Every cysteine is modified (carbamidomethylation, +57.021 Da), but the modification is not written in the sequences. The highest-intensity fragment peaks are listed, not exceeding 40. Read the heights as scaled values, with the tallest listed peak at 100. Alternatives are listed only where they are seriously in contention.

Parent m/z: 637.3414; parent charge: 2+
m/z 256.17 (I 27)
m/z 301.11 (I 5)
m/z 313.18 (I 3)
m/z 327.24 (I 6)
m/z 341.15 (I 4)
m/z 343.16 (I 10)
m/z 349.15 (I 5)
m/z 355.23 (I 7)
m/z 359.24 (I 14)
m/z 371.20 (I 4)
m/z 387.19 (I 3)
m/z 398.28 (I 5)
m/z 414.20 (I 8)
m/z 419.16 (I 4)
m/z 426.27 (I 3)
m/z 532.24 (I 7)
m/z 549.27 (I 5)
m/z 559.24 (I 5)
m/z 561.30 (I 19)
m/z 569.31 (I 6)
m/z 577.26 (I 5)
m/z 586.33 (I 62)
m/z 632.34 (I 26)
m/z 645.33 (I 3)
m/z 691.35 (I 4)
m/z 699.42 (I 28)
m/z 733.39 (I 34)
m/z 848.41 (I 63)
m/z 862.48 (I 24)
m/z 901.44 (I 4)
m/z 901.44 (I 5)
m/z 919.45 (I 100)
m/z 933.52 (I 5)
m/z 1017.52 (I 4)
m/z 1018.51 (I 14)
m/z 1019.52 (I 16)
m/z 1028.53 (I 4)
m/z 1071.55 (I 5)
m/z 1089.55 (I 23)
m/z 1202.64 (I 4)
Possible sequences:
* ALAVADTASDLAR, 0.99
Modified residues: none
Chemical formula: C53H92N16O20
Theoretical neutral mass: 1272.6674 Da
Precursor error: +0.7 ppm
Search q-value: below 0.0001
Source protein: Shikimate dehydrogenase (NADP(+)) (aroE, B8GWW0)
Organism: Caulobacter vibrioides
Residues whose order the peaks leave open: S9-D10, A12-R13
Labelled peaks:
| m/z | ion |
|---|---|
| 256.17 | b3 |
| 327.24 | a4 |
| 355.23 | b4 |
| 359.24 | y3 |
| 387.19 | internal VADT |
| 398.28 | a5 |
| 426.27 | b5 |
| 561.30 | y5 |
| 632.34 | y6 |
| 733.39 | y7 |
| 848.41 | y8 |
| 901.44 | y9-H2O |
| 919.45 | y9 |
| 1018.51 | y10 |
| 1019.52 | y10 M+1 |
| 1028.53 | b11 |
| 1071.55 | y11-H2O |
| 1089.55 | y11 |
| 1202.64 | y12 |

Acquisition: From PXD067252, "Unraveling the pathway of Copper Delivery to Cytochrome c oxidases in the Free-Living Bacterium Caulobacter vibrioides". Taxon: Caulobacter vibrioides NA1000. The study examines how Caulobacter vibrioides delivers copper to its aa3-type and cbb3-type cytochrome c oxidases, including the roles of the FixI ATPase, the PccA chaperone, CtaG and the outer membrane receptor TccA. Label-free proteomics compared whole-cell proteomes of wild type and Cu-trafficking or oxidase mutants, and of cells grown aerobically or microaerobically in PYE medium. Conditions of this sample: strain: NA1000; material: whole cells. The digest was prepared with trypsin. The measurements were made on timsTOF Pro.